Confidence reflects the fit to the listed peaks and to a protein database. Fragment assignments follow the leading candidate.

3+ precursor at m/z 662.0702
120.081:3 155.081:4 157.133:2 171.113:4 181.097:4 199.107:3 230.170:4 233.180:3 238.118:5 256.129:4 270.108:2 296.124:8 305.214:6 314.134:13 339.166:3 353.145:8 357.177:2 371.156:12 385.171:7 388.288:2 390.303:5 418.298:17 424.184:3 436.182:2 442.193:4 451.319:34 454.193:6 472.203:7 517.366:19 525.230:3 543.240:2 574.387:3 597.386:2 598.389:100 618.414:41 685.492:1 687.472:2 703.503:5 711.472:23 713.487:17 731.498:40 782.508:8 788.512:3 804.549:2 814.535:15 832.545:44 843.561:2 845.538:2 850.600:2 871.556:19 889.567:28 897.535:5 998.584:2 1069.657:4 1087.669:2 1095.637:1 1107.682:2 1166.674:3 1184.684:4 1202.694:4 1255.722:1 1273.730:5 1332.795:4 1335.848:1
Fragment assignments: 598.389 y2, 832.545 b5, 618.414 b3, 731.498 b4, 451.319 y1, 889.567 b6, 711.472 y3, 517.366 b2, 871.556 b6-H2O, 713.487 b4-H2O, 418.298 b1, 814.535 b5-H2O, 314.134 int(PTD), 371.156 int(GPTD), 782.508 y4, 296.124 int(PTD-H2O), 385.171 int(PTDA), 305.214 cleaved tag, 897.535 y5, 238.118 int(TGP-H2O), 703.503 a4, 390.303 a1, 1273.730 b10, 1184.684 b9-H2O, 1069.657 b8-H2O, 155.081 int(GP), 171.113 int(PT-CO), 1202.694 b9, 256.129 int(TGP), 181.097 int(PT-H2O), 120.081 Imm-F, 199.107 int(PT), 998.584 y6, 357.177 int(TGPT), 1087.669 b8, 804.549 a5, 1095.637 y7, 1255.722 b10-H2O
Matches:
  (tmtpro)-IVTITGPTDAIFK(tmtpro) [secure]
Modified residues: a TMTpro tag on the N-terminus and a TMTpro tag on K13; Calculated monoisotopic mass: 1983.1902 Da; Precursor mass error: -0.7 ppm; Bonds covered: 12 of 12; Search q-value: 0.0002; Neutral mass: 1983.189 Da; Order not shown by the fragments: none

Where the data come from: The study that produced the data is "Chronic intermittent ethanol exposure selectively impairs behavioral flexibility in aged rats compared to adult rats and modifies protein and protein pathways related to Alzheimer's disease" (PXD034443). Source organism: Rattus norvegicus. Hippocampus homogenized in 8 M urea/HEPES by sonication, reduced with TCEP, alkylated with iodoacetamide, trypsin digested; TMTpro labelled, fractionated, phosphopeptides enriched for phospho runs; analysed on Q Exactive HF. Sample conditions: material: hippocampus; time: aged (70 weeks old at start); tmt mix: ethanol gavage and water gavage rats; fraction: 16. Digestion of the proteins employed trypsin. Data were collected on Q Exactive HF.